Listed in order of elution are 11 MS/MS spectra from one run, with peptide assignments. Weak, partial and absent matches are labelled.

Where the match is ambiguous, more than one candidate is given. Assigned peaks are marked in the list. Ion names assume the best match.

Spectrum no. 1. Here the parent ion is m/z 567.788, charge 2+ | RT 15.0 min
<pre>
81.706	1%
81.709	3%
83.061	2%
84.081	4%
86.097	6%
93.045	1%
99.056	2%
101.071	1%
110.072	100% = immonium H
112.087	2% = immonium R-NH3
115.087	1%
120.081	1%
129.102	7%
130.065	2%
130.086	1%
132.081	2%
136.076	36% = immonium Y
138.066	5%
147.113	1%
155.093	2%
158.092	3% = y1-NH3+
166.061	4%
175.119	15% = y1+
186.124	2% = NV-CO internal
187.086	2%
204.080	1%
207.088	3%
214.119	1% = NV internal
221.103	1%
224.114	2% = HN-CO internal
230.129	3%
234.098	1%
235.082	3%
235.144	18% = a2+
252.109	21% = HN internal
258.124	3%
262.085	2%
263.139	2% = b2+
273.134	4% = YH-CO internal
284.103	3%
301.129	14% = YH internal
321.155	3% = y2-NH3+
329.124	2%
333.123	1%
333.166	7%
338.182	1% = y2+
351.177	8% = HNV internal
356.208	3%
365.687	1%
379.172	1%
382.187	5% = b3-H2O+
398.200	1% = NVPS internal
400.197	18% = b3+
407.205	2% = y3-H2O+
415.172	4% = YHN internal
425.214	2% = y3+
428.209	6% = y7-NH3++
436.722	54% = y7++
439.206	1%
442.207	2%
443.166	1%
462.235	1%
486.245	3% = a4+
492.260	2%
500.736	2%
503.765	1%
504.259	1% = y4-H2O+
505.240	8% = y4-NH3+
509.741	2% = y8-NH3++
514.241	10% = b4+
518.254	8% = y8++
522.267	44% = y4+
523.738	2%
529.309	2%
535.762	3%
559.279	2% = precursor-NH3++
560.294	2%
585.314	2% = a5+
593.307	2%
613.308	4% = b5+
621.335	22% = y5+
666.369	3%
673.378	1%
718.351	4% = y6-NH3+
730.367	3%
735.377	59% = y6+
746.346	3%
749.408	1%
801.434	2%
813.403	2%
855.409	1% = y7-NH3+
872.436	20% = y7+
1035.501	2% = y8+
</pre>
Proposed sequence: VYHNVPSYR
ID confidence: more likely than not
Measured neutral mass: 1133.561 Da

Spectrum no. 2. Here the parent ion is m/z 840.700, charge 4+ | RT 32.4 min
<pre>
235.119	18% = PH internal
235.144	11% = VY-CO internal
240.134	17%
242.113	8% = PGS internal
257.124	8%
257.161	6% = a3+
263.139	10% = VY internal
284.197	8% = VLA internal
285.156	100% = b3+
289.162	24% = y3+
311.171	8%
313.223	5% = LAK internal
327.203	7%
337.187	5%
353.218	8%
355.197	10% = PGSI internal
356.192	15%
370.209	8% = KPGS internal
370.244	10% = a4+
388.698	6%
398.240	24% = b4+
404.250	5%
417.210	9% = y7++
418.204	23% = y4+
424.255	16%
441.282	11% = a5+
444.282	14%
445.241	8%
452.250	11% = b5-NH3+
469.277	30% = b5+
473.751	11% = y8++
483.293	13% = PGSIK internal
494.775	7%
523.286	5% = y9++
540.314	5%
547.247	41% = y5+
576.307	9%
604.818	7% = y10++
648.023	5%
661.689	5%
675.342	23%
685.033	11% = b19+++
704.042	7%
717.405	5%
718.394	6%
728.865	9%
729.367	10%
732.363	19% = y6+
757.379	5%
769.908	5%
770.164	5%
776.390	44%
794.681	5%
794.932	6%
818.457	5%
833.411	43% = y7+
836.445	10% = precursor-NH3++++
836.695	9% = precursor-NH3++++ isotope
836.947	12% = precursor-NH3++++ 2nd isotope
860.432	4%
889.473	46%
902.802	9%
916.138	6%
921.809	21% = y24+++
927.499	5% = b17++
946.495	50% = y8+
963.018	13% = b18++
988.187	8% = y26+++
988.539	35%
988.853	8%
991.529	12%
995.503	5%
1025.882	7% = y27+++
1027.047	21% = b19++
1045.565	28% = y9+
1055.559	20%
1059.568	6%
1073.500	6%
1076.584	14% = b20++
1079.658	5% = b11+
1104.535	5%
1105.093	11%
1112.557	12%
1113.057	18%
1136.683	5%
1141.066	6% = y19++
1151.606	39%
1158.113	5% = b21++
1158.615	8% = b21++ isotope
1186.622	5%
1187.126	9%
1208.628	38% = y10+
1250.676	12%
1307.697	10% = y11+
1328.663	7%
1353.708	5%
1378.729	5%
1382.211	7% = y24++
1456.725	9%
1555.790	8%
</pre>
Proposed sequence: GQVLAKPGSIKPHTYFEAQVYVLTK[+57.0215]EEGGR
ID confidence: less likely
Next best: GQVLAKPGSIKPH[+57.0215]TYFEAQVYVLTKEEGGR, less likely; GQVLAKPGSIK[+57.0215]PHTYFEAQVYVLTKEEGGR, less likely; GQVLAK[+57.0215]PGSIKPHTYFEAQVYVLTKEEGGR, less likely
Measured neutral mass: 3358.771 Da

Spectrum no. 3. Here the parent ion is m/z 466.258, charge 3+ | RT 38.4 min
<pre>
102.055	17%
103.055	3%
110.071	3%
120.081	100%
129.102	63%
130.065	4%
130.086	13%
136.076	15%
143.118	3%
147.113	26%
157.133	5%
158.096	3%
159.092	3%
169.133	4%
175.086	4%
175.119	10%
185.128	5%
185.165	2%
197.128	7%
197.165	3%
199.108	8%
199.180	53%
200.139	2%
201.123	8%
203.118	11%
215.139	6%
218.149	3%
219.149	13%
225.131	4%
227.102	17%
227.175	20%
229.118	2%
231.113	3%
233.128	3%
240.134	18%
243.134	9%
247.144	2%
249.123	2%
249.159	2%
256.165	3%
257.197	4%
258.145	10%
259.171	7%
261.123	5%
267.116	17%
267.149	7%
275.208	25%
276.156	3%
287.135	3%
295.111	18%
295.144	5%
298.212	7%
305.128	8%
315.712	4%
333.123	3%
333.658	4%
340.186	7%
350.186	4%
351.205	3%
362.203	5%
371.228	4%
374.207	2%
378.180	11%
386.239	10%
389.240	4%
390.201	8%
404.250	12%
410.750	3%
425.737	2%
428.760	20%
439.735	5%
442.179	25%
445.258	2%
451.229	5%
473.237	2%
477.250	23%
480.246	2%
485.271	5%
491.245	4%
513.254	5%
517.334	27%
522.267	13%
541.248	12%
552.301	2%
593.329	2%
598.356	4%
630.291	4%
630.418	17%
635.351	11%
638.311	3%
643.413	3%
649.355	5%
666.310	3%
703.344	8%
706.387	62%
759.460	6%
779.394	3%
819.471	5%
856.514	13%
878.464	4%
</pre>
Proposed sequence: no peptide assigned
Measured neutral mass: 1395.752 Da

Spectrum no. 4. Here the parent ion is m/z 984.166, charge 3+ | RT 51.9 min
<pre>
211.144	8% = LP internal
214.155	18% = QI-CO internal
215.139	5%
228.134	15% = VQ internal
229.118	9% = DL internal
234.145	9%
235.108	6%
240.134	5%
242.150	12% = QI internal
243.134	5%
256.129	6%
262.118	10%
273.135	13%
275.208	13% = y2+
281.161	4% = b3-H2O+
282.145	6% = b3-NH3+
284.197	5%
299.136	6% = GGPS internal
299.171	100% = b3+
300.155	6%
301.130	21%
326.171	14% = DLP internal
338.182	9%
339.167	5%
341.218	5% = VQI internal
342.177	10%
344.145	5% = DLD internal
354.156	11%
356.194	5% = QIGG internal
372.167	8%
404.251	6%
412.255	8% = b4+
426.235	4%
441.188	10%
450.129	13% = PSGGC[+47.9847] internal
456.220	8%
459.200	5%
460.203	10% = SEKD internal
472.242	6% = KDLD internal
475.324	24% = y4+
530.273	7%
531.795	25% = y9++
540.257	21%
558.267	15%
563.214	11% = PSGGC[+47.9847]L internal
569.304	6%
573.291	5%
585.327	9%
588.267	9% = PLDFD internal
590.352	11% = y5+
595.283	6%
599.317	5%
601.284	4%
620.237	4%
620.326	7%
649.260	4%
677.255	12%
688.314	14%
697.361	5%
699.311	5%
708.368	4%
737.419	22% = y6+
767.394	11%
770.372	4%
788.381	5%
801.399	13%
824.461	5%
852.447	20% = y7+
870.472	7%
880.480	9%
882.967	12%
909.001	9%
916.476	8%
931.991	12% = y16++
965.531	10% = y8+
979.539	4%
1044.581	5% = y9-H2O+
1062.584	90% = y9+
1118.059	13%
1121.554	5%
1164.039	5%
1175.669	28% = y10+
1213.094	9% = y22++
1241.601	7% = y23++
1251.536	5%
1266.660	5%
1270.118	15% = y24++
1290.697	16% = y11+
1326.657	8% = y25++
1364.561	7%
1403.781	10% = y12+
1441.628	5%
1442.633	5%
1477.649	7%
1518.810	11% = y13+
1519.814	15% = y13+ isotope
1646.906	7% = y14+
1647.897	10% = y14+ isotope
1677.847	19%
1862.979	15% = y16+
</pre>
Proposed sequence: AVQIGGPSGGC[+47.9847]LSEKDLDLPLDFDSLKK
ID confidence: more likely than not
Measured neutral mass: 2949.476 Da

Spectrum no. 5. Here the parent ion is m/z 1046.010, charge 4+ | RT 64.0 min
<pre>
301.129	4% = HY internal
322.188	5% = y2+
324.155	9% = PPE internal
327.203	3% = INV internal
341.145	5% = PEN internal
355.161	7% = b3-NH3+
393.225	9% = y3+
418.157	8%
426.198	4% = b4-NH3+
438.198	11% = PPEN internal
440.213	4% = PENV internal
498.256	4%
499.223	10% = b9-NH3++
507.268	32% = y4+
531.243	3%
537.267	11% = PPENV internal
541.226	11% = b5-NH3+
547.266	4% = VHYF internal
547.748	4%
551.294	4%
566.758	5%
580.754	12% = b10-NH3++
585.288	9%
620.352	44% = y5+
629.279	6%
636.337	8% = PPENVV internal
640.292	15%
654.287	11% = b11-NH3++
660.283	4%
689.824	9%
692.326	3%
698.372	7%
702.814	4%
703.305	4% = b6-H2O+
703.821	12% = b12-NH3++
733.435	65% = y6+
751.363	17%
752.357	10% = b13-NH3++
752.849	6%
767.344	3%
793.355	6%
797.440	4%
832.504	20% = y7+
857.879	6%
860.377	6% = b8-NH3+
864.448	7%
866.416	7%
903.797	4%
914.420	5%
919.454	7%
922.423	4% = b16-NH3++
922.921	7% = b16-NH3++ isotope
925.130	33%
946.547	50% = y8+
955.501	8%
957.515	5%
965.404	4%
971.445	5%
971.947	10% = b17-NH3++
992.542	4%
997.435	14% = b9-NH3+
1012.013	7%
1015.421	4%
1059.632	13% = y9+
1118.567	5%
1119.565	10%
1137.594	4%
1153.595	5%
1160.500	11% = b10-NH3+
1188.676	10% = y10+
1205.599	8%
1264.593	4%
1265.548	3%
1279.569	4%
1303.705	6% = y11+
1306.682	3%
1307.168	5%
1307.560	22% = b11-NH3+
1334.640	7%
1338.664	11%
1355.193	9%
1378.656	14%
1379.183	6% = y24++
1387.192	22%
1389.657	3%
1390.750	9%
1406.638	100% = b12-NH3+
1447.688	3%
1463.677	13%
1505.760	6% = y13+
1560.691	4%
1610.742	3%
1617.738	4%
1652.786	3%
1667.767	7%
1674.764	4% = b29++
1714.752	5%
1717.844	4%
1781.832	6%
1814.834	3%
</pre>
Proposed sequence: QKDADYGVHYFVPPENVVDLKEMDSDEINVLINAFR at M+1
ID confidence: about even
Next best: QKDADYGVHYFVPPEN[+0.9840]VVDLKEMDSDEINVLINAFR, less likely; Q[+0.9840]KDADYGVHYFVPPENVVDLKEMDSDEINVLINAFR, less likely
Measured neutral mass: 4180.011 Da (M+1 peak)

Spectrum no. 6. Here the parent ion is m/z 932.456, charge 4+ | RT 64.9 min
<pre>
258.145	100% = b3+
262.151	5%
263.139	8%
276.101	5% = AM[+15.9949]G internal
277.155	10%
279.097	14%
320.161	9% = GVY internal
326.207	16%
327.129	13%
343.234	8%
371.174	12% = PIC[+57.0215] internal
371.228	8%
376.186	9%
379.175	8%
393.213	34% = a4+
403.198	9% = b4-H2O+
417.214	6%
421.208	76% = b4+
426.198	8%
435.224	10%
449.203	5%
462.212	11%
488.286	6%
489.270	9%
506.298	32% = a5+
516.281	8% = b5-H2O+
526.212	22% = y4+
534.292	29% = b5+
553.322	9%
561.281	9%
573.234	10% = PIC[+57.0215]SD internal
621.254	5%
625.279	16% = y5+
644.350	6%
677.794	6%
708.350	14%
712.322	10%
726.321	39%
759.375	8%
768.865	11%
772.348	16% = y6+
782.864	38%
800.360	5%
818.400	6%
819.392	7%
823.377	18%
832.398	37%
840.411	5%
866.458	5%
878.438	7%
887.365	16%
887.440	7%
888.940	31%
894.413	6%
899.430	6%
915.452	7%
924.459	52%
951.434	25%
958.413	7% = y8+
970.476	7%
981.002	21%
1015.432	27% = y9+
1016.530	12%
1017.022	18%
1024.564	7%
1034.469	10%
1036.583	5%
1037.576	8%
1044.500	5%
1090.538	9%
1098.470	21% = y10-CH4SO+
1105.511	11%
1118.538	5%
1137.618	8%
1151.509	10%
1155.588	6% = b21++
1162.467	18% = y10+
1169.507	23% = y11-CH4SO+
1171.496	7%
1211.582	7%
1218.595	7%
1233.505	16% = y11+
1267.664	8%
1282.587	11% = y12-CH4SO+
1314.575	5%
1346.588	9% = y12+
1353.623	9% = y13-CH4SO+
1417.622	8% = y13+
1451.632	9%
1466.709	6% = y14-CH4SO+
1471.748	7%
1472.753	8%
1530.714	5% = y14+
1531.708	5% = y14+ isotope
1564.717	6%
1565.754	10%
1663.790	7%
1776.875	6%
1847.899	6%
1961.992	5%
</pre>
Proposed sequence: TGVYIPIC[+57.0215]SDGGIVHDYHIVLALAM[+15.9949]GADFVMM[+31.9898]GR
ID confidence: less likely
Next best: TGVYIPIC[+57.0215]SDGGIVHDYHIVLALAM[+15.9949]GADFVM[+31.9898]MGR, less likely
Measured neutral mass: 3725.795 Da

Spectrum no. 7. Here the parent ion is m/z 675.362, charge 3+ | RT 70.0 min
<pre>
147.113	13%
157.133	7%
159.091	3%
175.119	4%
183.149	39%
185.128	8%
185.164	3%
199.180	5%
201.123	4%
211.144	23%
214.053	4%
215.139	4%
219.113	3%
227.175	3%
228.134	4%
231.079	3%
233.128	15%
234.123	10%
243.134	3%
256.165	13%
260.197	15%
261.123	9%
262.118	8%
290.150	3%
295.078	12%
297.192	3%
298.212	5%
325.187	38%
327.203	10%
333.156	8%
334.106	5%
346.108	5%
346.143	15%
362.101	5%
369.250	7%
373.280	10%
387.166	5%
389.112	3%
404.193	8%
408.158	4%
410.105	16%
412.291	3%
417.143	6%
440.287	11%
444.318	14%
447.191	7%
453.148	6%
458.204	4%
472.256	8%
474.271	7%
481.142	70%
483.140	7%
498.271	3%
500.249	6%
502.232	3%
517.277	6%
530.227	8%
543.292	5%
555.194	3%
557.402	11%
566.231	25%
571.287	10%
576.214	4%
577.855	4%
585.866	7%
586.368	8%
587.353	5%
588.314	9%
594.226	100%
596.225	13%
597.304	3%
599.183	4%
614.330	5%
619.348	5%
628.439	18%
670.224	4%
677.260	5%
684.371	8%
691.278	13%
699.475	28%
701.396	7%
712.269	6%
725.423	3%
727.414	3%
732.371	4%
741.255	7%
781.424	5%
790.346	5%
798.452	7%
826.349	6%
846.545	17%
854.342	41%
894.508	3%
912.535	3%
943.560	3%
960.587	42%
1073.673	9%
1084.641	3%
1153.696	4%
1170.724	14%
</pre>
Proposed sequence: unassigned
Measured neutral mass: 2023.064 Da

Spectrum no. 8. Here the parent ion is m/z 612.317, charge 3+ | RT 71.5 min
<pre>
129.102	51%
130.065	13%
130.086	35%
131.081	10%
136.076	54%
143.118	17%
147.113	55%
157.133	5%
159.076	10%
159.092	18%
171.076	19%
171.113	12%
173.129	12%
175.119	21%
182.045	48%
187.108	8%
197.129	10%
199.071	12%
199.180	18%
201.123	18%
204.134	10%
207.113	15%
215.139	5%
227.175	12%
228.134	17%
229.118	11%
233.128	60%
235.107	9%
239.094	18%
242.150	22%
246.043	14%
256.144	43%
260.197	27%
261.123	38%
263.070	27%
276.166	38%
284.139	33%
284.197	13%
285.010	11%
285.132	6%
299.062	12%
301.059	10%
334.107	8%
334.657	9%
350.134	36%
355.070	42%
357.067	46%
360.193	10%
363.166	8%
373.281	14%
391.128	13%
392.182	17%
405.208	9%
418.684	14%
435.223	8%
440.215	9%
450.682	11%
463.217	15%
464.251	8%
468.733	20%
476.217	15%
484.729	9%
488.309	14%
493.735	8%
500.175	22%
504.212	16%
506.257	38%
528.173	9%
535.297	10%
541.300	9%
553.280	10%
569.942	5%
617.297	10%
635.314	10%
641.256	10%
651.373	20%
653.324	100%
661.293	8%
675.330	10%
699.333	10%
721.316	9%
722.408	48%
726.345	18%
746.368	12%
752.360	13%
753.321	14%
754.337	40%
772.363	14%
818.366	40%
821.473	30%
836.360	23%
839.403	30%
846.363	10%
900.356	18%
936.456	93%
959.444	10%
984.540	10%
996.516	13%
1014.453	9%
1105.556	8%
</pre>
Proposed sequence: none found
Measured neutral mass: 1833.929 Da

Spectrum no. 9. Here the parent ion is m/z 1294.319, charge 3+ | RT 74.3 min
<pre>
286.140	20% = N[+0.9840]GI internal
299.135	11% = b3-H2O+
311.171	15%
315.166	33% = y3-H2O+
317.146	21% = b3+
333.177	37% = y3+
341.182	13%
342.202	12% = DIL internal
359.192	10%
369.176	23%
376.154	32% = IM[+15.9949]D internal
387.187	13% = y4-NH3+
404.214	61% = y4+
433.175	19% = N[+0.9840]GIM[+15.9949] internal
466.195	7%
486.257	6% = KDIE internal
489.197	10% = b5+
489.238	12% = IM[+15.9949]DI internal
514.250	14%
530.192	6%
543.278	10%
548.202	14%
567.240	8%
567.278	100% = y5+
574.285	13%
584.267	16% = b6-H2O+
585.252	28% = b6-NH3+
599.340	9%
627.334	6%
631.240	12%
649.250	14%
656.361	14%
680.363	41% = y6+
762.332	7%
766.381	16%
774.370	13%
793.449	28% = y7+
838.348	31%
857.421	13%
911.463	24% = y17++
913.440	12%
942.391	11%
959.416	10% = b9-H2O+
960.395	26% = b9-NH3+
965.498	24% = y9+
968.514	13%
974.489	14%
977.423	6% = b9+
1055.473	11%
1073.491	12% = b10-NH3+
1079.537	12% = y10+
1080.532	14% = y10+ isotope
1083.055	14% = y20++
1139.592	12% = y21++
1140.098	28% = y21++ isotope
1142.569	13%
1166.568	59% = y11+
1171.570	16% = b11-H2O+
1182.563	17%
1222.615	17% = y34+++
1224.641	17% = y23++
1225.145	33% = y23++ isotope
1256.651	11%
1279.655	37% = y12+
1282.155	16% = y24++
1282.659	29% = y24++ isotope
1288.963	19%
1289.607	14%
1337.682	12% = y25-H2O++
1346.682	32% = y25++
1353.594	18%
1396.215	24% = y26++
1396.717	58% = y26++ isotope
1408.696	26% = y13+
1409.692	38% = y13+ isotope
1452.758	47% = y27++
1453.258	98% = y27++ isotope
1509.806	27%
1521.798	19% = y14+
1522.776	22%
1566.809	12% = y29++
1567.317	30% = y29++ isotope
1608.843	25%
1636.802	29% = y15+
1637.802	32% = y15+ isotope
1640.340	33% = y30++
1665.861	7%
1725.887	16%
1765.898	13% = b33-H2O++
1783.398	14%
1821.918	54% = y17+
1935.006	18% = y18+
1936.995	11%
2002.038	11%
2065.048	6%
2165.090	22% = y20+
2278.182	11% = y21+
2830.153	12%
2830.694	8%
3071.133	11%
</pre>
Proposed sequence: TNTN[+0.9840]GIM[+15.9949]DILVEDGIITEIGKDIEISNGDIIYAEGK
ID confidence: highly likely
Modifications: deamidation on N4 and oxidation on M7 | Calculated monoisotopic mass: 3879.9187 Da | Intensity explained: 72% | Measured neutral mass: 3879.935 Da

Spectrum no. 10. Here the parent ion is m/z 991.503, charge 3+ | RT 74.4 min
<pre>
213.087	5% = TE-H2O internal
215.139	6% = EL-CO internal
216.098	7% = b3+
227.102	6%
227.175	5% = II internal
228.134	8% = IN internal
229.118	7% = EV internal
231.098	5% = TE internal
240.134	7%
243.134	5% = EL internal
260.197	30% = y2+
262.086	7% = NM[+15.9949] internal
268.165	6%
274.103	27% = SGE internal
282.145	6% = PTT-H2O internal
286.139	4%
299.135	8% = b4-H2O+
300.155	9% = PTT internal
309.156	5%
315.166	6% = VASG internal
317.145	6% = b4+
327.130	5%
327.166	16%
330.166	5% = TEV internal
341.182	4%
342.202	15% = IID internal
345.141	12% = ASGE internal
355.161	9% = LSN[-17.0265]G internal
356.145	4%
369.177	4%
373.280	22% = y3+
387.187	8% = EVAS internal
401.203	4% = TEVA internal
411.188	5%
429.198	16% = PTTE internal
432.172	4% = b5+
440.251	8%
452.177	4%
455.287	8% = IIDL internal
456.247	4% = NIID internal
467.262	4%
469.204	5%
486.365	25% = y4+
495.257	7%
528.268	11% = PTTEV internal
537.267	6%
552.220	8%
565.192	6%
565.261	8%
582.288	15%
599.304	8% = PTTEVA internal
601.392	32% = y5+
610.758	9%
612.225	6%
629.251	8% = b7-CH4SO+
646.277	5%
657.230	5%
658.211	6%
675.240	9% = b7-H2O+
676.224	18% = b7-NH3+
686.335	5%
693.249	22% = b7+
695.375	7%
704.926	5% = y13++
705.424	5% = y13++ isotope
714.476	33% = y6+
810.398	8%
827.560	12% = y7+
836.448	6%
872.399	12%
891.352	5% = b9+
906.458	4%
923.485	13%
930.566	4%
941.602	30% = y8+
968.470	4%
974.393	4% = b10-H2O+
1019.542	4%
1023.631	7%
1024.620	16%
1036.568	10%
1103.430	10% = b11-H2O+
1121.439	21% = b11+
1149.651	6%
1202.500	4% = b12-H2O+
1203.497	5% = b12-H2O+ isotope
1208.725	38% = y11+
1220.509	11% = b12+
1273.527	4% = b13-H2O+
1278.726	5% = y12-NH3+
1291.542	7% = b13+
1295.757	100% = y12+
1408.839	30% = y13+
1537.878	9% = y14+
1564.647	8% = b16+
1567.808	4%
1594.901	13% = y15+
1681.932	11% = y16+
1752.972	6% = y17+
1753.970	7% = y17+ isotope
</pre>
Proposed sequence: GASTDNM[+15.9949]PTTEVASGELSN[-17.0265]GINIIDLLLK
ID confidence: more likely than not
Measured neutral mass: 2971.487 Da

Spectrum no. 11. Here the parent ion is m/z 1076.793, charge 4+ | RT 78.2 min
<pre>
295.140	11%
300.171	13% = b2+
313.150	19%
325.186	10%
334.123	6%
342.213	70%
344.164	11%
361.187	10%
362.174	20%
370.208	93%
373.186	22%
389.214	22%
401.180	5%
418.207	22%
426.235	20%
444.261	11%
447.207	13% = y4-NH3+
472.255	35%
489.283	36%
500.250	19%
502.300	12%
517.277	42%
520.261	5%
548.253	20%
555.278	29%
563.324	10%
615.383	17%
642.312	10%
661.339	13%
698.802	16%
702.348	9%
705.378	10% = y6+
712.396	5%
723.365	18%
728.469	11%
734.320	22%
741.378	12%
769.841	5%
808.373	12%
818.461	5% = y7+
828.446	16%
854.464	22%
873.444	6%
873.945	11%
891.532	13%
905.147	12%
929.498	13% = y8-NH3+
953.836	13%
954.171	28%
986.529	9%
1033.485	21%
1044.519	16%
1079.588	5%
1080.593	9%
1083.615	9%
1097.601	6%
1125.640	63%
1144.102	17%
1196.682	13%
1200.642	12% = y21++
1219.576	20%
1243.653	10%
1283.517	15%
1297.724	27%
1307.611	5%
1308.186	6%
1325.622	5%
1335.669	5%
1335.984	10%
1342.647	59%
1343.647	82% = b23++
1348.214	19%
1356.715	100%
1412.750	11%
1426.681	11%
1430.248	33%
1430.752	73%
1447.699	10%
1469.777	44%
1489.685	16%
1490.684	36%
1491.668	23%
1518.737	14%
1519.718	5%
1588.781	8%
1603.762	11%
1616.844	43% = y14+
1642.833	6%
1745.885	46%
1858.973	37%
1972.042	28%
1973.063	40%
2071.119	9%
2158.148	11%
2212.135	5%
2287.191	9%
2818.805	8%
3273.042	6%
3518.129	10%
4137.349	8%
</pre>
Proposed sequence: IWDNVM[+15.9949]EVDGAYSYDKTVQIVKDVESQINQILQETSK at M+2
ID confidence: about even
Measured neutral mass: 4303.143 Da (M+2 peak)

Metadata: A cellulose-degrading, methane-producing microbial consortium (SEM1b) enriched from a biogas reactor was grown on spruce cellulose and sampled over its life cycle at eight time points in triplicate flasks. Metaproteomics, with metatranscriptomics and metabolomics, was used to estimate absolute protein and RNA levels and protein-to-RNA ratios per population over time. For digestion, trypsin was used. Instrument used: Q Exactive. Fragmentation used: HCD.